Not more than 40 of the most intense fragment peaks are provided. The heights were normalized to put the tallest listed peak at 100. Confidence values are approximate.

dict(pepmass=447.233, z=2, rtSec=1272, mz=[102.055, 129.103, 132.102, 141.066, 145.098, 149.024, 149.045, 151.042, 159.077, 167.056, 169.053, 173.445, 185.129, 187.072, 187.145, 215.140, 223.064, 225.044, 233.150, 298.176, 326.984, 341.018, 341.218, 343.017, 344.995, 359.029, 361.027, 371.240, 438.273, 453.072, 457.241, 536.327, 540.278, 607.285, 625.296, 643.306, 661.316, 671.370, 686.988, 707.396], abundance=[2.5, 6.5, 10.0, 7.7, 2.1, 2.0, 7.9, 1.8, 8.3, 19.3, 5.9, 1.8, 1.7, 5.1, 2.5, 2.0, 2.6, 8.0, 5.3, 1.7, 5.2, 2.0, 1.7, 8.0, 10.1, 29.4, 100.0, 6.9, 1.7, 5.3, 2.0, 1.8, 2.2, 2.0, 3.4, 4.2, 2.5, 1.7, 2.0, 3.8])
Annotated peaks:
132.102,y_1
233.150,y_2
707.396,y_7
187.072,b_2
661.316,b_7
215.140,y_2-H2O
643.306,b_7-H2O
159.077,a_2
102.055,imm. E
Candidate sequences: {"GETAKSSTL": 0.40, "GEGKSTTTI": 0.30}

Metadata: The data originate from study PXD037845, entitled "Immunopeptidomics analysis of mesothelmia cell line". The sample originates from Homo sapiens. These peptides were analyzed without prior protease digestion. MS instrument: Orbitrap Fusion.